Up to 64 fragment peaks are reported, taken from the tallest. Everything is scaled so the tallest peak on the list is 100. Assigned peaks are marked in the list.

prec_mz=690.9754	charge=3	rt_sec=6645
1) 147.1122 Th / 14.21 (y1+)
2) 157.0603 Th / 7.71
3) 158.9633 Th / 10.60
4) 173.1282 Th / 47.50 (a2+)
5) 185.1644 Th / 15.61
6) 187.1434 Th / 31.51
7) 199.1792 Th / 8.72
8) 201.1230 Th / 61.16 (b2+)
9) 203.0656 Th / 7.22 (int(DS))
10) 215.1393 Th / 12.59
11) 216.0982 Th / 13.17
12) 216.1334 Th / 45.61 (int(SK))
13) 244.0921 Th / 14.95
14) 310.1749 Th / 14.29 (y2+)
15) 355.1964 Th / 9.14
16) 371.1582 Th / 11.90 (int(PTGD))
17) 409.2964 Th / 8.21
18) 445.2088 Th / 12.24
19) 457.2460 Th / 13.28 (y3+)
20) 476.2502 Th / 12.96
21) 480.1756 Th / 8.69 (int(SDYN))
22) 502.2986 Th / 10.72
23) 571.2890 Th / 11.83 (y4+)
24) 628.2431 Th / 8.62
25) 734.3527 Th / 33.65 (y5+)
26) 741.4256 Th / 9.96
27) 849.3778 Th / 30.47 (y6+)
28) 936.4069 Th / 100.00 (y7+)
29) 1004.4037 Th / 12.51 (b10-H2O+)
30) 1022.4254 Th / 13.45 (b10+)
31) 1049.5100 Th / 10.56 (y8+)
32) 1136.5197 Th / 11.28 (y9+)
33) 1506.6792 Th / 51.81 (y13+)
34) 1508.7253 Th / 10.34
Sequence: ISC(mmts)SKPTGDSLSDYNFYK
Conf.: 99%
Elemental formula: C90H135N21O31S2; Precursor mass error: -1.5 ppm; Cleavages seen: 11 of 17; Protein: U3 small nucleolar RNA-associated protein 22 (UTP22, P53254); Protein positions: 270-287; Neutral mass: 2069.904 Da; Order not fixed by the main ion series: I1-S2, C3-K5, P6-D9

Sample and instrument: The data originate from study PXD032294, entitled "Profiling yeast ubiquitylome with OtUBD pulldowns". Material from Saccharomyces cerevisiae was analysed. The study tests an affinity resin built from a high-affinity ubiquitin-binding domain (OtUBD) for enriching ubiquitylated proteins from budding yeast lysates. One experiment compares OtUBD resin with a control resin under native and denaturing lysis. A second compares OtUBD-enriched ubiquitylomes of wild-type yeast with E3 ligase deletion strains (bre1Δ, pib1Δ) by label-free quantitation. The sample: material: whole cell lysate, affinity pulldown eluate; medium: YPD; time: mid-exponential phase. Proteolytic enzyme: trypsin. The experiment used Q Exactive as its mass spectrometer.